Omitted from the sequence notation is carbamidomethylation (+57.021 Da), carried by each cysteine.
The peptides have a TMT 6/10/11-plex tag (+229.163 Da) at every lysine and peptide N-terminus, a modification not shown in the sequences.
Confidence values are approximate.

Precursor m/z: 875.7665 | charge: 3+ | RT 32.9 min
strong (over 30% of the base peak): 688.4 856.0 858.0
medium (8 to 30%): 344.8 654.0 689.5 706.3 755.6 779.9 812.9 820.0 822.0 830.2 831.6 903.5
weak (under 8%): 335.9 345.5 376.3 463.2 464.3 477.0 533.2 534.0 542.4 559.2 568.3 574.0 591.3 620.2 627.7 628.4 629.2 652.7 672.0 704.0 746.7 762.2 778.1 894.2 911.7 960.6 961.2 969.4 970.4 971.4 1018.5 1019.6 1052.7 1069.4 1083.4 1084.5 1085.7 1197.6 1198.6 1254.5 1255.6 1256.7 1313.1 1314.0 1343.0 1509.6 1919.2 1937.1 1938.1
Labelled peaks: y1 (376.3) | y2 (463.2) | y3 (591.3) | y4 (688.4) | y4++ (344.8) | y6 (903.5) | y7 (1018.5) | b3 (559.2) | b4 (706.3) | b6 (970.4) | b7 (1083.4) | b8 (1197.6) | b9++ (627.7) | y13-H3PO4++ (779.9) | y14-H3PO4++ (830.2) | y15-H3PO4++ (911.7) | b12-H3PO4 (1509.6) | b12-H3PO4++ (755.6) | b13-H3PO4++ (812.9) | b14-H3PO4++ (856.0) | b16-H3PO4 (1937.1) | y4 iso1 (689.5) | b6 iso1 (971.4) | y7 iso1 (1019.6) | b7 iso1 (1084.5) | b16-H3PO4 iso1 (1938.1)
Proposed sequence: SELFYTLNGSS(+79.97)VDSQPQSK - 60%; or SELFYTLNGS(+79.97)SVDSQPQSK - 40%
Same sequence; the site is what is uncertain.
Source protein: Ubiquitin carboxyl-terminal hydrolase CYLD (CYLD, Q9NQC7) | Species: Homo sapiens

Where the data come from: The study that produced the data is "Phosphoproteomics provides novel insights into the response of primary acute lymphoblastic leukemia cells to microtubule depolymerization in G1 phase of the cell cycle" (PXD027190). Sample source (organism): Homo sapiens. The study asks which protein expression and phosphorylation changes follow microtubule depolymerization by vincristine in G1-phase primary acute lymphoblastic leukemia cells. Elutriated G1 cells were treated with vehicle or vincristine for 12 h, with or without palbociclib pretreatment to block death induction, in biological triplicate and measured by TMT-multiplexed phosphoproteomics and total proteomics. Protease: trypsin. Spectra from Orbitrap Fusion Lumos. MS2 resolution: low (0.5 m/z tolerance).